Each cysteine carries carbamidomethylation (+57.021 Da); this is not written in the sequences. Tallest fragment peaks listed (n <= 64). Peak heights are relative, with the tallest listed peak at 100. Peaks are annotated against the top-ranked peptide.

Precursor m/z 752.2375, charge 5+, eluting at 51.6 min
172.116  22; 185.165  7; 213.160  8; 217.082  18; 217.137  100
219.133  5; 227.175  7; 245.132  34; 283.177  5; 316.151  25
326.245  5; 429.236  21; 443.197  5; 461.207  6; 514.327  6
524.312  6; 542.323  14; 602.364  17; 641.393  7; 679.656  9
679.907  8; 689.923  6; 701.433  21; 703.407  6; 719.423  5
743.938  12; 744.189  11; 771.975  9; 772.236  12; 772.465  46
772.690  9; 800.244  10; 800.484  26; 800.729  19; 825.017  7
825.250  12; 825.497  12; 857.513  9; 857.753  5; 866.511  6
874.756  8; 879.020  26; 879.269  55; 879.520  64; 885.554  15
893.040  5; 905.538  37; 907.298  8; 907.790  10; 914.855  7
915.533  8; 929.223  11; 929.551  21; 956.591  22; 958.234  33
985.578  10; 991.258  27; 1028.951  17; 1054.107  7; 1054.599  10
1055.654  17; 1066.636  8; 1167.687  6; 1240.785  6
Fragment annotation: 185.165 is internal-VL-CO, 213.160 is internal-VL, 217.082 is internal-SE, 217.137 is a2, 227.175 is internal-LL, 245.132 is b2, 283.177 is internal-PGK, 316.151 is internal-SEV, 326.245 is internal-VLL, 429.236 is internal-LSEV, 443.197 is b4-H2O, 461.207 is b4, 602.364 is y5, 701.433 is y6, 772.465 is y7, 885.554 is y8, 905.538 is y26+++, 929.223 is y27+++, 929.551 is y27+++ M+1, 956.591 is y9, 958.234 is y28+++, 985.578 is y19++, 991.258 is y29+++, 1028.951 is y30+++, 1054.107 is y20++, 1054.599 is y20++ M+1, 1055.654 is y10, 1066.636 is y31+++, 1240.785 is y12
Proposed sequence: MLSEVLLVSAPGKVILHGEHAVVHGKVALAVSLNLR
Confidence in the match: 0.90
Mods: none
Chemical formula: C170H290N48O45S
Calculated mass: 3756.1600 Da
Mass error: -2.4 ppm
Matched intensity: 56%
Organism: Homo sapiens
Neutral mass: 3756.151 Da

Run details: The sample was obtained from Homo sapiens. Proteolysis: trypsin. These are HCD spectra.